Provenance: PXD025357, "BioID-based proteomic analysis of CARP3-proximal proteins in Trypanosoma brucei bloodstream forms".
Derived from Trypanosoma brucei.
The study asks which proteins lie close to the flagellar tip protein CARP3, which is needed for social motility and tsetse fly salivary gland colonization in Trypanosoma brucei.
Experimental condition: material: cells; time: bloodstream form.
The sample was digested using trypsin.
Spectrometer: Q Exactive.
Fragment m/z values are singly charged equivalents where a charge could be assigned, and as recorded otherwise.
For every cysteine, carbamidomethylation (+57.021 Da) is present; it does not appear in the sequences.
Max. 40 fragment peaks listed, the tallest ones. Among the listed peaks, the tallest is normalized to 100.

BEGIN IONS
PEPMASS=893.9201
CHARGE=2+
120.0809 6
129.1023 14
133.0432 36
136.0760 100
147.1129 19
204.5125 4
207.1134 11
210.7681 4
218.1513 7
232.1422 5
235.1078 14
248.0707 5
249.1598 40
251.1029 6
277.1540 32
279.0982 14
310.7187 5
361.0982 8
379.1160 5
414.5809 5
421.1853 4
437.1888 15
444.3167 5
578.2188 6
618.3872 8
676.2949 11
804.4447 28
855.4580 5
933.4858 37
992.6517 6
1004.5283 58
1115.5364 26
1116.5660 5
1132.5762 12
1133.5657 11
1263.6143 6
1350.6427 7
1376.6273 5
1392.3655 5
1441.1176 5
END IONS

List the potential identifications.
LYCSMQAEGESSLLAK
Probability correct: 99%
Other possibilities: none found

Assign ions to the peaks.
136.0760 = imm Y; 1004.5283 = y10; 249.1598 = a2; 933.4858 = y9; 133.0432 = imm C(cam); 277.1540 = b2; 804.4447 = y8; 1115.5364 = y11-NH3; 147.1129 = y1; 437.1888 = b3; 129.1023 = y1-H2O; 1132.5762 = y11; 618.3872 = y6; 218.1513 = y2; 1350.6427 = y13; 1263.6143 = y12; 444.3167 = y4; 248.0707 = internal CS

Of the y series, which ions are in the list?
y1, y2, y4, y6, y8, y9, y10, y11, y12 and y13.

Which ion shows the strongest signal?
The peak at m/z 136.0760 is assigned to imm Y, which represents the immonium ion of tyrosine.

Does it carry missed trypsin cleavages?
None present.